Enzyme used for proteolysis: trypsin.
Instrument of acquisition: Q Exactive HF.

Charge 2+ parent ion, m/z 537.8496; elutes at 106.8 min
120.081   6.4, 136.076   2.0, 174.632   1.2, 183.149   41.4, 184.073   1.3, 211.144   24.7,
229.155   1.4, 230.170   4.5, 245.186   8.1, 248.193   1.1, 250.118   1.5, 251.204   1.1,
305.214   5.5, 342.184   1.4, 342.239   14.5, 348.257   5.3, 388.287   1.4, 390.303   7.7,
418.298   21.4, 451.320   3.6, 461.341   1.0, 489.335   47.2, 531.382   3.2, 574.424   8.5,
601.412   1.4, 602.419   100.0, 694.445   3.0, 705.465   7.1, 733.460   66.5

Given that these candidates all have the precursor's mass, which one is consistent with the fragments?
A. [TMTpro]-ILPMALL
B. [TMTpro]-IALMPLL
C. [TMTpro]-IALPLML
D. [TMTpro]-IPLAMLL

Option: B; peptide: [TMTpro]-IALMPLL. The matched b and y ions number 3 for A, 6 for B, 3 for C and 2 for D.

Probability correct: 95%
Fragment assignments:
int. PL-CO 183.149
int. PL 211.144
y2+ 245.186
cleaved tag 305.214
int. LMP 342.184
y3+ 342.239
a1+ 390.303
b1+ 418.298
a2+ 461.341
b2+ 489.335
a3+ 574.424
b3+ 602.419
a4+ 705.465
b4+ 733.460